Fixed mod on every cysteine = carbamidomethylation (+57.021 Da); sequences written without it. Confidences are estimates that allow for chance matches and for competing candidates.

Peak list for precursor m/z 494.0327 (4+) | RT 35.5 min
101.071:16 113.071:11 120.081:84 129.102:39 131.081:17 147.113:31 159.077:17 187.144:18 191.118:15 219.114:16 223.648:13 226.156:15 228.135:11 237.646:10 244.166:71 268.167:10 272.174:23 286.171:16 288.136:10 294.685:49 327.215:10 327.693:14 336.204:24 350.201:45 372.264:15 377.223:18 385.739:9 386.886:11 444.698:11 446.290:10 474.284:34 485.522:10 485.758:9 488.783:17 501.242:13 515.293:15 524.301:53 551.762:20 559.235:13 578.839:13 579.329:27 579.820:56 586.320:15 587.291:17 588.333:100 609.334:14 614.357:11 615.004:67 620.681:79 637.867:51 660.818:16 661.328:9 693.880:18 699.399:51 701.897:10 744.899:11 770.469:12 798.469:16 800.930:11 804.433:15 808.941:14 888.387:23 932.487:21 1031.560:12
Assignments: y1 at 147.113, y2 at 244.166, y3 at 372.264, y8++ at 488.783, y9++ at 524.301, y10++ at 588.333, y11++ at 637.867, y12++ at 701.897, y16+++ at 620.681, b3 at 327.215, b4 at 474.284, b4++ at 237.646, b5++ at 286.171, b6 at 699.399, b6++ at 350.201, b7 at 798.469, y1-H2O at 129.102, y2-H2O at 226.156, y9-H2O++ at 515.293, y10-H2O++ at 579.329, y10-NH3++ at 579.820, a4 at 446.290, a7 at 770.469, int AF-CO at 191.118, int AF at 219.114, int QV at 228.135, immonium Q at 101.071, immonium F at 120.081
What it could be:
  LGRFPQVQAFVRSDKPK	99%
Molecular formula: C90H145N27O23
Calculated monoisotopic mass: 1972.1007 Da
Matched intensity: 60%
Bond coverage: 11 of 16
Precursor neutral mass: 1972.102 Da

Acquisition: The material is from Homo sapiens. The digest was prepared with trypsin. Fragmentation method: HCD.